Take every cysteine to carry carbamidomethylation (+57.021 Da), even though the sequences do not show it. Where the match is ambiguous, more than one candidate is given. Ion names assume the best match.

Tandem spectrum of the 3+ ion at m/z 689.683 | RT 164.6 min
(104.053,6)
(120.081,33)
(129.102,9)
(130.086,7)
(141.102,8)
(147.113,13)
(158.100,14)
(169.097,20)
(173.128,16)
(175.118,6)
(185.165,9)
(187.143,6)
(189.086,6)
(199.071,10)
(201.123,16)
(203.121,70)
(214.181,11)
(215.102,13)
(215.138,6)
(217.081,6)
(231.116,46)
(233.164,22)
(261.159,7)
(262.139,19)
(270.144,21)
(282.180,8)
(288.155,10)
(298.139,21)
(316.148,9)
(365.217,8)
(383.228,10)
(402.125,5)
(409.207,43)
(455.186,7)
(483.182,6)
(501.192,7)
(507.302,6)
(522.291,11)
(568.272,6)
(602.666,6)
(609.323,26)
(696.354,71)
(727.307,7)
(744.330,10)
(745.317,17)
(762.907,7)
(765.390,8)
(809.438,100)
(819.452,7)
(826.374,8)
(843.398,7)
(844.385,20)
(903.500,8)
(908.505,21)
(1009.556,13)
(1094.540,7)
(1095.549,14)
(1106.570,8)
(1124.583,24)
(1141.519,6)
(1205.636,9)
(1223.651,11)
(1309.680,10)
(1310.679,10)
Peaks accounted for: 104.05 [immonium M], 120.08 [immonium F], 129.10 [y1-H2O], 130.09 [y1-NH3], 147.11 [y1], 173.13 [int(TV-CO)], 189.09 [int(DT-CO)], 199.07 [int(DT-H2O)], 201.12 [int(TV)], 203.12 [a2], 215.10 [int(VD)], 217.08 [int(DT)], 231.12 [b2], 233.16 [int(IF-CO)], 261.16 [int(IF)], 262.14 [y2], 270.14 [int(ISS-H2O)], 288.16 [int(ISS)], 298.14 [int(VDT-H2O)], 316.15 [int(VDT)], 409.21 [y3], 522.29 [y4], 609.32 [y5], 696.35 [y6], 727.31 [b8-H2O], 745.32 [b8], 809.44 [y7], 826.37 [b9-H2O], 844.39 [b9], 908.51 [y8], 1009.56 [y9], 1106.57 [y10-H2O], 1124.58 [y10], 1141.52 [b12-H2O], 1205.64 [y11-H2O], 1223.65 [y11]
Ranking:
1. MVIDGGN[+0.9840]GVVDTVISSIFDK (probable)
Elemental formula: C90H147N21O32S; Theoretical neutral mass: 2066.0242 Da; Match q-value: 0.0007; Neutral mass: 2066.027 Da; Residues the ladder does not order: M1-V2, I3-G8

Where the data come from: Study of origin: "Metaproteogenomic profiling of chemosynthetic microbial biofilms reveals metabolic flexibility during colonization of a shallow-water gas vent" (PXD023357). Sample conditions: organism: microbial mat metagenome (Epsilon- and Gammaproteobacteria); material: filamentous microbial biofilm; setting: shallow-water marine gas vent, about 3 m depth; extract: total protein, Laemmli buffer and urea, in-gel trypsin digest; method: label-free nanoLC-MS/MS, C18, Q Exactive HF, data-dependent acquisition. Protease for the digest: trypsin.